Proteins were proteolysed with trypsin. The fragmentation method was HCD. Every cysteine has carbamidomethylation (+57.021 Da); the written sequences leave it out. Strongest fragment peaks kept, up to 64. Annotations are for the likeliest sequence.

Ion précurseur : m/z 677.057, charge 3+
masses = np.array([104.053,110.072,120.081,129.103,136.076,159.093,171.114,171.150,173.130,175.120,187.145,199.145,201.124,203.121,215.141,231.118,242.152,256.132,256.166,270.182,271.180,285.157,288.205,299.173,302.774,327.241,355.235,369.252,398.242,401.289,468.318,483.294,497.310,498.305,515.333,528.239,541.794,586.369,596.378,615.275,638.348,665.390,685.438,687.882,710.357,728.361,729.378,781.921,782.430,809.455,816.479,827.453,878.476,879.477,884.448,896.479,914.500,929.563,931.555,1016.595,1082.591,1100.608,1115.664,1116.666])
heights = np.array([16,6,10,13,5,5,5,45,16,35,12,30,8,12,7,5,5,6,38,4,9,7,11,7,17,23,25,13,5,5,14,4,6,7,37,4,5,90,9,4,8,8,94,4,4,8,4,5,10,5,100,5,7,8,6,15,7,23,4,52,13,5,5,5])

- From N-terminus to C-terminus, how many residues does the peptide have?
  The peptide has 21 residues.

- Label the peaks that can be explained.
  y1 +R 175.120, y2 +L 288.205, y3 +I 401.289, y4 +N 515.333, y5 +A 586.369, y6 +V 685.438, y7 +M 816.479, y8 +I 929.563, y9 +S 1016.595, y10 +V 1115.664, b2 +VV 199.145, b3 +G 256.166, b4 +V 355.235, b5 +I 468.318, b7 +GA 596.378, b11 914.500, b13 +VS 1100.608, y2-NH3 271.180, y4-NH3 498.305, b10-H2O 809.455, b11-H2O 896.479, b13-H2O 1082.591, a2 171.150, a4 327.241, internal-IG 171.114, internal-SI-CO 173.130, internal-SI 201.124, internal-MV-CO 203.121, internal-MV 231.118, internal-IGA 242.152, internal-GVI 270.182, internal-VAN 285.157, internal-ANI 299.173, internal-VGVI 369.252, internal-VANI 398.242, Imm-M 104.053, y10 M+1 1116.666

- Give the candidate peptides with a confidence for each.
  VVGVIGASGSSVSIMVANILR
Confidence in the match: very strong, 99%